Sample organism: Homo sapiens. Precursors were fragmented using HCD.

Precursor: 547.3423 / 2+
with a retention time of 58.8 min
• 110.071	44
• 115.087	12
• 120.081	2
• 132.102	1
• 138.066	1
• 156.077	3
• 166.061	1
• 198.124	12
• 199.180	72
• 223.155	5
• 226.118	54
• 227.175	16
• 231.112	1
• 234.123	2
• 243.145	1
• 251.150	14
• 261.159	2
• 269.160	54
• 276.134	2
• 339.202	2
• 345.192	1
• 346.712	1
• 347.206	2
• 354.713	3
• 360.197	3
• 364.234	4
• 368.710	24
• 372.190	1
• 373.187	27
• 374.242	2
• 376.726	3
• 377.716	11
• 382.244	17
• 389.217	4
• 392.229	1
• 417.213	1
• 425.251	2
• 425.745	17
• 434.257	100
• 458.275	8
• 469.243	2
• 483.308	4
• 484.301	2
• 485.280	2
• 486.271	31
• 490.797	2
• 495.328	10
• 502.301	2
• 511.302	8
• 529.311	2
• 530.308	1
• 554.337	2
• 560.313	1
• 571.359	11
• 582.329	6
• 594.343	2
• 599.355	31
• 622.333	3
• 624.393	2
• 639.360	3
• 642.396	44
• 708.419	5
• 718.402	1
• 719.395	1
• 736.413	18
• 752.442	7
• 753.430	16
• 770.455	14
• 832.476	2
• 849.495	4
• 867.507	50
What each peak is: y1 +L 132.102; y2 +H 269.160; y3 +L 382.244; y4 +L 495.328; y5 +F 642.396; y6 +Q 770.455; y7 +P 867.507; y7^2+ 434.257; y8^2+ +L 490.797; b2 +LL 227.175; b5 +PQF 599.355; y2-H2O 251.150; y3-H2O 364.234; y6-NH3 753.430; y7-NH3^2+ 425.745; b5-NH3 582.329; a2 199.180; a5 571.359; int PQ-CO 198.124; int PQ 226.118; int FL 261.159; int QF 276.134; int LPQ 339.202; int PQF 373.187; int FLL 374.242; int QFL 389.217; int LPQF 486.271; int QFLL 502.301; int FLLH 511.302; int PQFLLH 736.413; imm(H) 110.071; imm(F) 120.081
Putative peptide: LLPQFLLHL
Confidence: 99%
Molecular formula: C55H88N12O11; Calculated monoisotopic mass: 1092.6696 Da; Precursor error: +0.5 ppm; Backbone bonds with an ion: 8 of 8; Protein: Carnosine N-methyltransferase (CARNMT1, Q8N4J0); Taxon: Homo sapiens; Observed mass: 1092.670 Da